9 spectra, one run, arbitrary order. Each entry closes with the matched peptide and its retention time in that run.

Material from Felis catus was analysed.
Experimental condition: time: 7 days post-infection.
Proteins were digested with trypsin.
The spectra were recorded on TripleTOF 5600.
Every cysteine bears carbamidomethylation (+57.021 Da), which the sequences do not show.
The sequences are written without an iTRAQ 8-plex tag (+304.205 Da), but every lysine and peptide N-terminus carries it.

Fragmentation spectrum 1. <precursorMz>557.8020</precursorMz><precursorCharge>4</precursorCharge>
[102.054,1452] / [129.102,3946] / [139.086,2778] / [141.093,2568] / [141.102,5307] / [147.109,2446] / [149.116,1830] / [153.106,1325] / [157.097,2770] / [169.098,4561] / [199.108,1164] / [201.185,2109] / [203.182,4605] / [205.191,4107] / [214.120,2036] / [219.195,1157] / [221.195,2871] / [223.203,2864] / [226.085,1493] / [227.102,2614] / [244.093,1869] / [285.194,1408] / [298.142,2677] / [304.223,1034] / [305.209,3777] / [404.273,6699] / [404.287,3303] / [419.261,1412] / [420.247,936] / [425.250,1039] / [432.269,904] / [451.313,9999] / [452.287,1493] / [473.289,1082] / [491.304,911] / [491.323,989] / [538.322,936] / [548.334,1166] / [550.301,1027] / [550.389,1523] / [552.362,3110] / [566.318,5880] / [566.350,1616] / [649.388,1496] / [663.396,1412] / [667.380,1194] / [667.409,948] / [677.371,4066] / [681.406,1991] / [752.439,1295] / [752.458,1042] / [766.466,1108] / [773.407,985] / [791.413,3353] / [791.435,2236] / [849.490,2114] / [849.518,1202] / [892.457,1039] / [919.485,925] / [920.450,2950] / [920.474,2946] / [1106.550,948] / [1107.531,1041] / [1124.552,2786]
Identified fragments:
102.05 E immonium
305.21 cleaved tag
404.27 b1
425.25 y5++
451.31 y1
491.30 b2
548.33 b3
552.36 y2
663.40 y3-H2O
677.37 b4
681.41 y3
752.44 y4
773.41 b5-H2O
791.41 b5
849.49 y5
892.46 a6
920.45 b6
1106.55 b8-H2O
1107.53 b8-NH3
1124.55 b8
Matches:
* VSGENEFGVGVPAETK - very high, 99%
RT: 31.2 min

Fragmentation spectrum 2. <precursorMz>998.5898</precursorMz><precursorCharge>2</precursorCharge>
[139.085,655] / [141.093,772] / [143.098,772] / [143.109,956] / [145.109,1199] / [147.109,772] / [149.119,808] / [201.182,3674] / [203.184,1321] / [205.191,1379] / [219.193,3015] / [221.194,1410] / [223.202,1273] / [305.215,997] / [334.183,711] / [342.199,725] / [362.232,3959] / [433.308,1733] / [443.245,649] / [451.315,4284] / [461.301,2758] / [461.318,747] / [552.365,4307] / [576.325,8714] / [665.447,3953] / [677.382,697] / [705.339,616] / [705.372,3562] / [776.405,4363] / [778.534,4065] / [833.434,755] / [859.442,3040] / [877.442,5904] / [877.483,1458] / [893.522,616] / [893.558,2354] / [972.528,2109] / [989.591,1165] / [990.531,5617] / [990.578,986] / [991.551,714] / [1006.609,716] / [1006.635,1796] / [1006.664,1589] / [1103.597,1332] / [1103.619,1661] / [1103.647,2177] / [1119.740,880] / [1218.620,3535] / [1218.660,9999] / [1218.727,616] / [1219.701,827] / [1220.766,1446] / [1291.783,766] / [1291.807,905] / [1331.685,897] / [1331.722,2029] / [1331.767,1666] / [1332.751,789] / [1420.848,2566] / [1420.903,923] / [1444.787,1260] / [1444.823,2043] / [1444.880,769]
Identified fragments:
342.20 internal IID
362.23 b1
433.31 a2
443.25 internal TIID
451.32 y1
461.30 b2
552.37 y2
576.33 b3
665.45 y3
705.37 b4
776.41 b5
778.53 y4
859.44 b6-H2O
877.44 b6
893.56 y5
972.53 b7-H2O
989.59 precursor-H2O++
990.53 b7
1006.64 y6
1103.62 b8
1119.74 y7
1218.66 b9
1220.77 y8
1291.81 y9
1331.72 b10
1420.85 y10
1444.82 b11
Matches:
* GVDEATIIDILTK - very high, 99%
RT: 48.9 min

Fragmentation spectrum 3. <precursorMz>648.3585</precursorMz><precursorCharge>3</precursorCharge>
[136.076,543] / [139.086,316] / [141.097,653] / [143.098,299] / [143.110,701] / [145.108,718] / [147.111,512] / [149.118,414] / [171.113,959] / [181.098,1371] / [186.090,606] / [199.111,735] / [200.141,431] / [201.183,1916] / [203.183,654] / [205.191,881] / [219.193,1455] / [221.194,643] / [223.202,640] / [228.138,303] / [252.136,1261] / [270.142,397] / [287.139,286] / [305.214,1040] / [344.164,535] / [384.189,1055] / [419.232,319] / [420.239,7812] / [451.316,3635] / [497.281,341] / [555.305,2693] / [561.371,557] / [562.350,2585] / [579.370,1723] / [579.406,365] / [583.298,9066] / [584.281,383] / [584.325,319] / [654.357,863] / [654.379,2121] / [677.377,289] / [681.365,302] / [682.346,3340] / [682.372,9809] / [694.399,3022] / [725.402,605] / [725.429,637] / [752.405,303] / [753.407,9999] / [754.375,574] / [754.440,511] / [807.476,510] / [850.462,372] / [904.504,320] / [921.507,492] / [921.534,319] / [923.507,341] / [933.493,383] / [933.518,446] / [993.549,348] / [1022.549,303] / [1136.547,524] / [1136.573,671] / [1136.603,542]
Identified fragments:
136.08 Y immonium
171.11 internal VA
252.14 internal APT-H2O
270.14 internal APT
305.21 cleaved tag
384.19 internal PTAN
420.24 b1
451.32 y1
555.31 a2
562.35 y2-NH3
579.37 y2
583.30 b2
654.38 a3
677.38 y3-NH3
682.37 b3
694.40 y3
753.41 b4
807.48 y4
850.46 b5
904.50 y5-NH3
921.53 y5
933.49 b6-H2O
1022.55 b7
1136.60 b8
Matches:
* DYVAPTANLDQK - very high, 99%
RT: 26.9 min

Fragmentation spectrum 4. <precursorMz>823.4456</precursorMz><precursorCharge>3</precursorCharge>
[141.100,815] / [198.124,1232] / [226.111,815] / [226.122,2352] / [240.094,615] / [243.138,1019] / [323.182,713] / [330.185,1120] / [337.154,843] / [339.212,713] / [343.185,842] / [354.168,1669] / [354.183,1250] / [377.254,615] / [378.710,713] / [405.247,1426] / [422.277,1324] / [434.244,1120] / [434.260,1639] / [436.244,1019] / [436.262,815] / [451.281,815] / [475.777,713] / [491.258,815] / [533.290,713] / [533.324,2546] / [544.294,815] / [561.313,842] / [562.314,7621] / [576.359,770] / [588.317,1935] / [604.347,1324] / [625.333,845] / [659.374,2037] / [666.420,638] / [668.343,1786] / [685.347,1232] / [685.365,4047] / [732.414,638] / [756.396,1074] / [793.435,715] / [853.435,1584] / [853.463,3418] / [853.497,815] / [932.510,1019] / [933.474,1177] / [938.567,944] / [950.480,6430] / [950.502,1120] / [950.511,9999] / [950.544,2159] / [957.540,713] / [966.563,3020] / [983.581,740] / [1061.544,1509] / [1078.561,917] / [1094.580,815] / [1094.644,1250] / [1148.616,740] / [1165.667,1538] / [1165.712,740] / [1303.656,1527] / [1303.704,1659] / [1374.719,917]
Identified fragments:
343.19 y6++
378.71 y7++
434.26 b1
491.26 y4
544.29 b2-H2O
562.31 b2
588.32 y5
604.35 internal PPPLQA
659.37 b3
668.34 y6-NH3
685.37 y6
756.40 y7
853.46 b5
932.51 y9-H2O
933.47 y9-NH3
938.57 a6
950.50 y9
966.56 b6
1061.54 y10-NH3
1078.56 y10
1148.62 b8-NH3
1165.67 b8
1303.66 y12
1374.72 y13
Matches:
* EQPPPLQAPQQPPAPPQSTR - very high, 99%
RT: 25.6 min

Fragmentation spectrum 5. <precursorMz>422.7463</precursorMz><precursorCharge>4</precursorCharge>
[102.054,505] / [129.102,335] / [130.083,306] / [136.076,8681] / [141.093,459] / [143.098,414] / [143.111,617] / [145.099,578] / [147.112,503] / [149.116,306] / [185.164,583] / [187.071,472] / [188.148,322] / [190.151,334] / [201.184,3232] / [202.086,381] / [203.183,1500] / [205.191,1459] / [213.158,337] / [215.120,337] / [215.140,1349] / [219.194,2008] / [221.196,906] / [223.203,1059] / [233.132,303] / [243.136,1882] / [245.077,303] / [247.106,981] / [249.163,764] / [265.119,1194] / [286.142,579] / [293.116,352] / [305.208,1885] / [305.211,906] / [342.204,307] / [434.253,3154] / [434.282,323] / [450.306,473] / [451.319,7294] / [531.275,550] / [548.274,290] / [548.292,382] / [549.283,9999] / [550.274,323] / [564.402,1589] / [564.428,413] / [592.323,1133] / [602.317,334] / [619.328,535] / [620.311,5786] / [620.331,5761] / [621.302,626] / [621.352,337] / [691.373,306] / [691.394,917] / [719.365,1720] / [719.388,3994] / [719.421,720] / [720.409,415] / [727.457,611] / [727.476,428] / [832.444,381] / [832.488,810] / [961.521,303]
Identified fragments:
102.05 E immonium
136.08 Y immonium
185.16 internal VL-CO
187.07 internal DA
213.16 internal VL
215.14 internal LE-CO
243.14 internal LE
286.14 internal DAV
305.21 cleaved tag
342.20 internal VLE
434.25 b1
451.32 y1
531.28 b2-H2O
549.28 b2
564.40 y2
592.32 a3
602.32 b3-H2O
620.31 b3
691.39 a4
719.39 b4
727.46 y3
832.49 b5
961.52 b6
Matches:
* EDAVLEYLK - very high, 99%
RT: 40.8 min

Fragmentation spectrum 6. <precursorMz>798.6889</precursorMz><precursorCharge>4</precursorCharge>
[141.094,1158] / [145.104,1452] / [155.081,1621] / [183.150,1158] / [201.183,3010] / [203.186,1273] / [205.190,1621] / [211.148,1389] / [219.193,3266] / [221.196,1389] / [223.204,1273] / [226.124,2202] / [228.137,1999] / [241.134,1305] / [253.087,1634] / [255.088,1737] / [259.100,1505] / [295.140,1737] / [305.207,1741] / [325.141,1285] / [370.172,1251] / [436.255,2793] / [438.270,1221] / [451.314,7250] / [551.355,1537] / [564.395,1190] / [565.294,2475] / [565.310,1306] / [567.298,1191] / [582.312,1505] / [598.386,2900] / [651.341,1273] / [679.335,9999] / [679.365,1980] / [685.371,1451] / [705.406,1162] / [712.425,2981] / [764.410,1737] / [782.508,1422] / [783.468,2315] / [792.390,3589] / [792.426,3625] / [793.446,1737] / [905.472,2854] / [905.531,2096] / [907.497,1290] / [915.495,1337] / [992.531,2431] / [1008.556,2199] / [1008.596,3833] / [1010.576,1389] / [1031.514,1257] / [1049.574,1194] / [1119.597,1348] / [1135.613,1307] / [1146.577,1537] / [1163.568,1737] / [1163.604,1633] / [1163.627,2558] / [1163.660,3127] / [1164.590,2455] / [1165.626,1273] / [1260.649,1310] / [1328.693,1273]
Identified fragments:
370.17 internal GPSQ
436.26 b1
438.27 internal NPLL
451.31 y1
551.36 internal PLLNL
565.29 b2
598.39 y2
651.34 a3
679.34 b3
712.43 y3
783.47 y4
792.43 b4
992.53 b6
1008.60 y6
1049.57 b7
1119.60 y7-NH3
1135.61 y19-NH3++
1146.58 b8-NH3
1163.60 b8
1260.65 b9
Matches:
* MENILSGNPLLNLTGPSQPQANFK - very high, 99%
RT: 50.7 min

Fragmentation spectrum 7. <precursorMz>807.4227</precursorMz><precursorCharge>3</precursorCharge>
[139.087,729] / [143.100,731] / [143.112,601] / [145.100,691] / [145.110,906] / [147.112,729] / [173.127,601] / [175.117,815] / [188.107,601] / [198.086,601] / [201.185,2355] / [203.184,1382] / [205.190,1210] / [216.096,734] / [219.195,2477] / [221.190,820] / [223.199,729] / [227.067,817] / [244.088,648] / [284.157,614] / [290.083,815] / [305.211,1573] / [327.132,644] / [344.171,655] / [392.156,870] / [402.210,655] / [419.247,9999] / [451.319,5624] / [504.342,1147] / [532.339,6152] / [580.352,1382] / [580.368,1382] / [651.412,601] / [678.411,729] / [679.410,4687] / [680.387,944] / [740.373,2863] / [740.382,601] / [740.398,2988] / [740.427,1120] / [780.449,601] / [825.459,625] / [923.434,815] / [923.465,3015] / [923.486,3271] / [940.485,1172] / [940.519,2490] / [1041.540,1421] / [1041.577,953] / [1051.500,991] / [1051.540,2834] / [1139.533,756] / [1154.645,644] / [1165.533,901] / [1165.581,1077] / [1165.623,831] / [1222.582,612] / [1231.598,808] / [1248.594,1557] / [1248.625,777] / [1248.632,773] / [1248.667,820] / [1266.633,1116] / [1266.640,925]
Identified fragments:
305.21 cleaved tag
451.32 y1
504.34 a2
532.34 b2
580.37 y2
651.41 a3
679.41 b3
740.40 y3
923.49 b5
940.52 y5
1041.54 y6
1051.54 b6
1154.65 y7
1165.58 b7
1248.63 b8-H2O
1266.63 b8
Matches:
* NLFEDQNTLTSICEK - very high, 99%
RT: 37.2 min

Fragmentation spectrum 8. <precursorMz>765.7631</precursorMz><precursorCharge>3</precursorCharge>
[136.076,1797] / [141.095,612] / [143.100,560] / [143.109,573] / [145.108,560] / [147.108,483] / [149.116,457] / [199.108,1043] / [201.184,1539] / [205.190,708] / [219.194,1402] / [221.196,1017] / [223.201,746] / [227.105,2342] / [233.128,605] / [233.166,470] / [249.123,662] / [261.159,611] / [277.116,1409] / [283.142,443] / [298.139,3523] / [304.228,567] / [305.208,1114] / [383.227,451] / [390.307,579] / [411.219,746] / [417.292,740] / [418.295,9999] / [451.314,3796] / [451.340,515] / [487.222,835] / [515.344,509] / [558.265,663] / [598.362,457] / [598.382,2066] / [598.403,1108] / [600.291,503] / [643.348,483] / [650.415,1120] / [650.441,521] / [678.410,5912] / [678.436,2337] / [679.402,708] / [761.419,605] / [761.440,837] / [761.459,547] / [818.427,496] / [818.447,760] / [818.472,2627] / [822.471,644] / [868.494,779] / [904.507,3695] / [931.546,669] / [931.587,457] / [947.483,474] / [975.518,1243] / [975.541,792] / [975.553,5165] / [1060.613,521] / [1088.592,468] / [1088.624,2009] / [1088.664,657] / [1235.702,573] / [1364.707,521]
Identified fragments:
136.08 Y immonium
233.17 internal IF-CO
249.12 internal FE-CO
261.16 internal IF
277.12 internal FE
298.14 internal PEA
390.31 a1
411.22 internal PEAI
418.30 b1
451.31 y1
515.34 b2
598.38 y2
650.42 a3
678.41 b3
761.46 y3
818.47 y4
904.51 b5
931.55 y5
975.54 b6
1060.61 y6
1088.62 b7
1235.70 b8
Matches:
* LPYPEAIFEIGYFK - very high, 99%
RT: 52.4 min

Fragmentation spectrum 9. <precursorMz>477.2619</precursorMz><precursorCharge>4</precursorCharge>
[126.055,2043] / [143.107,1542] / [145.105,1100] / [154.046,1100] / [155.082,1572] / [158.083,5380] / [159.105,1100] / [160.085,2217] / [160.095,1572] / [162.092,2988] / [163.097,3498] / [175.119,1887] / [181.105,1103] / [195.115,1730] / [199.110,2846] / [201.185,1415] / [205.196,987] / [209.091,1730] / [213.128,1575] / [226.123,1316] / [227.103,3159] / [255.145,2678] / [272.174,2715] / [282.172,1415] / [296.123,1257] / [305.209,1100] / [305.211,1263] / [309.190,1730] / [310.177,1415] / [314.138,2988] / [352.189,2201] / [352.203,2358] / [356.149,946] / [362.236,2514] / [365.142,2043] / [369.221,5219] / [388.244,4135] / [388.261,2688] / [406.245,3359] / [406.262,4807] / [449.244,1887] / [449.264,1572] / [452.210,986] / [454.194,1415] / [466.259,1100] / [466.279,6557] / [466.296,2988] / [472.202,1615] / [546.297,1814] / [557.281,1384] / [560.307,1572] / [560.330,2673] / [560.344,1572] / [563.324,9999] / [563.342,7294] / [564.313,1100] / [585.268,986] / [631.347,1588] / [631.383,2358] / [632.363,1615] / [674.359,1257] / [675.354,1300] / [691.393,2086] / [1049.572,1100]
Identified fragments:
175.12 y1
255.15 y2-NH3
272.17 y2
282.17 y5++
296.12 internal PES-H2O
314.14 internal PES
352.20 y3-NH3
369.22 y3
406.26 b1
449.24 y4-NH3
466.28 y4
472.20 internal PESSA
546.30 y5-NH3
560.33 b3
563.32 y5
631.38 b4
674.36 y6-NH3
691.39 y6
1049.57 y10
Matches:
* TPGAPESSALQPPPPR - very high, 99%
RT: 23.4 min